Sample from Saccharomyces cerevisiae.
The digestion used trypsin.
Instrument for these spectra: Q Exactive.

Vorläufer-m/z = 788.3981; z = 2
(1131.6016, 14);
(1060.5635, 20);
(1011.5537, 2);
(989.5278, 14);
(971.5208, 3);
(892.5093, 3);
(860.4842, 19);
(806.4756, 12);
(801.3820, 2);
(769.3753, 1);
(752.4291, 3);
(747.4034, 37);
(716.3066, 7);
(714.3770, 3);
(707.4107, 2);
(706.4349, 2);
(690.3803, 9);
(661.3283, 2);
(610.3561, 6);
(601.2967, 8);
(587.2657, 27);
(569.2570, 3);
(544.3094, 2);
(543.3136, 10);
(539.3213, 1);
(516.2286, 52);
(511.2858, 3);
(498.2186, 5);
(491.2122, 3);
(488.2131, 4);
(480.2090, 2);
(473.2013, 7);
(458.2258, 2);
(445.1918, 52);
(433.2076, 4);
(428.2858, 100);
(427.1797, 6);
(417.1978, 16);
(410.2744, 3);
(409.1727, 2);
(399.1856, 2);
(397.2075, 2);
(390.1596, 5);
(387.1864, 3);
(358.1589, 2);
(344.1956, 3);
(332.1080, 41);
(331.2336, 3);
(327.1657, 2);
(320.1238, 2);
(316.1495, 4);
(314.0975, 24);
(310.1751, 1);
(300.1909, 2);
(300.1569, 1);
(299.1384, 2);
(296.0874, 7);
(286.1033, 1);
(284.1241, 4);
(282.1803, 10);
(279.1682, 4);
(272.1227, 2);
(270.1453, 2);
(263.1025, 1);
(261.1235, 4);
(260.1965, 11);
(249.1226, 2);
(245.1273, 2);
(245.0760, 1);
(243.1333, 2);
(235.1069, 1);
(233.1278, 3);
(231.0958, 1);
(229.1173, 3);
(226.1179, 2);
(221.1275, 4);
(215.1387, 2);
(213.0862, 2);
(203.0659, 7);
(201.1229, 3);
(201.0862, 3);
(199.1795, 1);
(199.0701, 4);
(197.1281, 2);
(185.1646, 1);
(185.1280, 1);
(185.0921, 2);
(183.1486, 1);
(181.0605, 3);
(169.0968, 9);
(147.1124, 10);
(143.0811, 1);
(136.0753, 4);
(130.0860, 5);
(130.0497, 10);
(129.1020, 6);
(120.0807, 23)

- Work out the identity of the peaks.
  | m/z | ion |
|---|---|
| 147.1124 | y1+ +K |
| 260.1965 | y2+ +L |
| 331.2336 | y3+ +A |
| 428.2858 | y4+ +P |
| 543.3136 | y5+ +D |
| 690.3803 | y6+ +F |
| 747.4034 | y7+ +G |
| 860.4842 | y8+ +L |
| 989.5278 | y9+ +E |
| 1060.5635 | y10+ +A |
| 1131.6016 | y11+ +A |
| 130.0497 | b1+ +[+42.0106]-S |
| 332.1080 | b3+ +SD |
| 445.1918 | b4+ +L |
| 516.2286 | b5+ +A |
| 587.2657 | b6+ +A |
| 716.3066 | b7+ +E |
| 129.1020 | y1-H2O+ |
| 130.0860 | y1-NH3+ |
| 410.2744 | y4-H2O+ |
| 971.5208 | y9-H2O+ |
| 199.0701 | b2-H2O+ |
| 314.0975 | b3-H2O+ |
| 427.1797 | b4-H2O+ |
| 498.2186 | b5-H2O+ |
| 569.2570 | b6-H2O+ |
| 417.1978 | a4+ |
| 143.0811 | internal-AA |
| 169.0968 | internal-PA |
| 185.0921 | internal-DP-CO |
| 185.1280 | internal-LA |
| 201.0862 | internal-AE |
| 201.1229 | internal-DL-CO |
| 203.0659 | internal-SD |
| 213.0862 | internal-DP |
| 215.1387 | internal-EL-CO |
| 229.1173 | internal-DL |
| 235.1069 | internal-FD-CO |
| 243.1333 | internal-EL |
| 263.1025 | internal-FD |
| 272.1227 | internal-AAE |
| 282.1803 | internal-PAL |
| 284.1241 | internal-DPA |
| 300.1569 | internal-DLA |
| 316.1495 | internal-SDL |
| 320.1238 | internal-GFD |
| 387.1864 | internal-SDLA |
| 397.2075 | internal-DPAL |
| 433.2076 | internal-LGFD |
| 120.0807 | immonium F |

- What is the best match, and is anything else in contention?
  [+42.0106]-SSDLAAELGFDPALK
Confidence: 99%
Runners-up: nothing close